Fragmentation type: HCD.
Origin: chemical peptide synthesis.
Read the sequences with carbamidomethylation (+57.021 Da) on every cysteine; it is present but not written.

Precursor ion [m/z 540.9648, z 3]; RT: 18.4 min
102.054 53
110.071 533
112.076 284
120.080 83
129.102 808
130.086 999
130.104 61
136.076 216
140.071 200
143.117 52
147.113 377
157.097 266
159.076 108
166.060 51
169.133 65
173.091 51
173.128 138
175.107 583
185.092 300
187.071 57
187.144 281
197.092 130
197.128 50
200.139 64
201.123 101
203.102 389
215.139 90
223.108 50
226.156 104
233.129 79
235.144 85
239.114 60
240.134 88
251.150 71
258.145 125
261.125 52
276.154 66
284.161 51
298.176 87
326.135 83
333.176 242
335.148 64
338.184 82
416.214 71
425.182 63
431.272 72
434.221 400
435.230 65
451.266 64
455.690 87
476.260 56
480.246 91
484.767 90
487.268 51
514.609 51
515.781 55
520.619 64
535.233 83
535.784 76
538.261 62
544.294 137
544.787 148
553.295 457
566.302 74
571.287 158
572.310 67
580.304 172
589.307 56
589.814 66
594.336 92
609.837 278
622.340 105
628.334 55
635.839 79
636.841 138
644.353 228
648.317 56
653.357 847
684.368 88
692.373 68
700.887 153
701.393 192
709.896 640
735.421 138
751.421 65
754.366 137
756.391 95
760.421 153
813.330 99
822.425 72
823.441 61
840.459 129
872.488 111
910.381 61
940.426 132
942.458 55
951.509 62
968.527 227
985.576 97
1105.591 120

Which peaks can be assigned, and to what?
130.086 = y1-NH3; 653.357 = b6; 129.102 = y1-H2O; 709.896 = y12^2; 175.107 = a2; 110.071 = imm. H; 553.295 = y9^2; 434.221 = y4; 203.102 = b2; 147.113 = y1; 185.092 = b2-H2O; 187.144 = internal TL-CO; 609.837 = y10^2; 333.176 = y3; 644.353 = y11-H2O^2; 968.527 = y8; 701.393 = y12-H2O^2 13C; 571.287 = y5; 760.421 = y13^2; 700.887 = y12-H2O^2; 544.787 = y9-NH3^2; 173.128 = internal LS-CO; 544.294 = y9-H2O^2; 840.459 = y7; 258.145 = y2-H2O; 1105.591 = y9; 159.076 = internal TG; 201.123 = internal LS; 594.336 = b10^2; 215.139 = internal TL; 484.767 = y8^2; 684.368 = y6; 298.176 = b3-H2O; 338.184 = internal SLH; 251.150 = internal LH; 416.214 = y4-H2O; 276.154 = y2; 751.421 = y13-H2O^2; 451.266 = internal LSLH; 951.509 = y8-NH3; 130.104 = y1-H2O 13C; 823.441 = y7-NH3; 239.114 = internal HT; 187.071 = internal GE; 102.054 = imm. E; 197.128 = internal TL-H2O

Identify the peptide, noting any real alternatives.
TTLSLHQRIHTGEK [99%]